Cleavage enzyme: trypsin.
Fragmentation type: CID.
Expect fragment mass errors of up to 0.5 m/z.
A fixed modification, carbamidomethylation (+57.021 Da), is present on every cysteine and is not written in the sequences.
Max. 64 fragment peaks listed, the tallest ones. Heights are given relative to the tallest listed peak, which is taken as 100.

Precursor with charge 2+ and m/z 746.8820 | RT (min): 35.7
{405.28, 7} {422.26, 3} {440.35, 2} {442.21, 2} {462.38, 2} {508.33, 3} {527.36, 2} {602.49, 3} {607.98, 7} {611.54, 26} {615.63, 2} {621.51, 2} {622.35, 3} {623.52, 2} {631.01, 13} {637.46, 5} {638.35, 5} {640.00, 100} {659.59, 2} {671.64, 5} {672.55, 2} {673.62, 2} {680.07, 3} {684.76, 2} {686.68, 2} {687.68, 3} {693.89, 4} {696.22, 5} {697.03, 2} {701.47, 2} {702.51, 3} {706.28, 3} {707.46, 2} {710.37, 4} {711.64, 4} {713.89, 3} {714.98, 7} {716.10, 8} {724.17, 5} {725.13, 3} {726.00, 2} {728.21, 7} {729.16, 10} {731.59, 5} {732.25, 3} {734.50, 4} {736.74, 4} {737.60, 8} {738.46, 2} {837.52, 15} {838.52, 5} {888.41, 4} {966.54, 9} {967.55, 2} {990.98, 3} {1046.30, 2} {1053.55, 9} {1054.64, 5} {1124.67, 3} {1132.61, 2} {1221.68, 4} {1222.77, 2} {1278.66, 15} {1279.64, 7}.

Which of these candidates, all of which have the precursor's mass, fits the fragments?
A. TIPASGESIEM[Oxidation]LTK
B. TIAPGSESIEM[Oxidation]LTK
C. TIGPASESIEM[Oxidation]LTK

C fits best. b and y ions that find a matching peak: 9 for A, 11 for B and 14 for C.

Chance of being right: 99%
Annotated peaks: y12++ at 640.00, y11++ at 611.54, y12 at 1278.66, y7 at 837.52, y12-H2O++ at 631.01, y9 at 1053.55, y8 at 966.54, prec-H2O++ at 737.60, y12 13C at 1279.64, y5 at 637.46, y9 13C at 1054.64, y11 at 1221.68, y4 at 508.33, y10 at 1124.67, b5-H2O at 422.26, b11 at 1132.61, y11 13C at 1222.77, b5 at 440.35, b6 at 527.36